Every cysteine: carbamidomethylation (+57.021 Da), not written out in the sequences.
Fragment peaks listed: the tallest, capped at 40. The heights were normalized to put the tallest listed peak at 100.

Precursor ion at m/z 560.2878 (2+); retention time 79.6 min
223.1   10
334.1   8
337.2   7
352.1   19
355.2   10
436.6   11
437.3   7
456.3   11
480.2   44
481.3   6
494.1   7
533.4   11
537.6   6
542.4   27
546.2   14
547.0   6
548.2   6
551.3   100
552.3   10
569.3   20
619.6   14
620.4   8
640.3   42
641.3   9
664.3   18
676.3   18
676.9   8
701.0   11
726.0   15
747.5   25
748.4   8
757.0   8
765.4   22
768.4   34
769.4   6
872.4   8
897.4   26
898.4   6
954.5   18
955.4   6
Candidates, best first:
#1 VGPTTLAQEGF 99%
PTMs: none | Molecular formula: C50H78N12O17 | Calculated monoisotopic mass: 1118.5608 Da | Error: +0.2 ppm | Matched intensity: 49% | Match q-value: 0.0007 | Taxon: Homo sapiens | Observed mass: 1118.561 Da | Order not shown by the fragments: V1-T4
Ion assignments:
  223.1 y2
  352.1 y3
  480.2 y4
  664.3 y6
  765.4 y7
  355.2 b4
  456.3 b5
  569.3 b6
  640.3 b7
  768.4 b8
  897.4 b9
  954.5 b10
  334.1 y3-H2O
  337.2 b4-H2O
  481.3 y4 isotope
  641.3 b7 isotope
  769.4 b8 isotope
  898.4 b9 isotope
  955.4 b10 isotope

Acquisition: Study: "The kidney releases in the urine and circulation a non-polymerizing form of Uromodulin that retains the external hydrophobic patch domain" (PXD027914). Biological source: Homo sapiens. Experimental condition: method: Orbitrap Fusion Lumos, chymotrypsin digest, CID. The digest was prepared with chymotrypsin. The data were collected using CID fragmentation. Expect fragment mass errors of up to 0.5 m/z.